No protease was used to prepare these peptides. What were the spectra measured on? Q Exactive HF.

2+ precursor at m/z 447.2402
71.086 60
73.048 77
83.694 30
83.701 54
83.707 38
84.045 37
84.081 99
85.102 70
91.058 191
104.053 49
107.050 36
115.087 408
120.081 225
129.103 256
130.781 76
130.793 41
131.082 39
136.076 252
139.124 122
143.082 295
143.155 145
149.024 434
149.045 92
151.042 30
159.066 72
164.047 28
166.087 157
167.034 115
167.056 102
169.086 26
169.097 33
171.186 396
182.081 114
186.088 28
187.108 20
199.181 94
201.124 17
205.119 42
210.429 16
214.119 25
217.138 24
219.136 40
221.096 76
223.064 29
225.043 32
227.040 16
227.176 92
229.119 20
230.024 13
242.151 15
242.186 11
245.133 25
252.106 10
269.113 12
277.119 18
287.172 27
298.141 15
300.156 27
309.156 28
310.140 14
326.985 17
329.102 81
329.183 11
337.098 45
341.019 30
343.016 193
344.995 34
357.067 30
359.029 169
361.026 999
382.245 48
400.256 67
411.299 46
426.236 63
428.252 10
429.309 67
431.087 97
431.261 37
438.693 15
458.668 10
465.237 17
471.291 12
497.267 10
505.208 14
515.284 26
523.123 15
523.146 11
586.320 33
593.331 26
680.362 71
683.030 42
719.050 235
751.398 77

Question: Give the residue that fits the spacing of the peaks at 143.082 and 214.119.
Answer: The spacing of 71.037 matches alanine (A), whose residue mass is 71.037.

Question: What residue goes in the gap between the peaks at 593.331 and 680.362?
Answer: Measured gap 87.031 versus residue mass 87.032: a match to serine (S).

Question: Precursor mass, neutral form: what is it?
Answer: 892.466 Da, which is the difference m/z − 1.00728 multiplied by 2.

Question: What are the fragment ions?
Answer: 166.087 (y1); 465.237 (y4); 593.331 (y5); 680.362 (y6); 751.398 (y7); 143.082 (b2); 214.119 (b3); 277.119 (y2-H2O); 115.087 (a2); 84.045 (immonium E-H2O); 84.081 (immonium K-NH3); 120.081 (immonium F)

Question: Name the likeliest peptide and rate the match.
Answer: AAASKLGEF
Estimated confidence: confident, 99%
Other candidates: none

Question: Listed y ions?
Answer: y1, y4, y5, y6 and y7.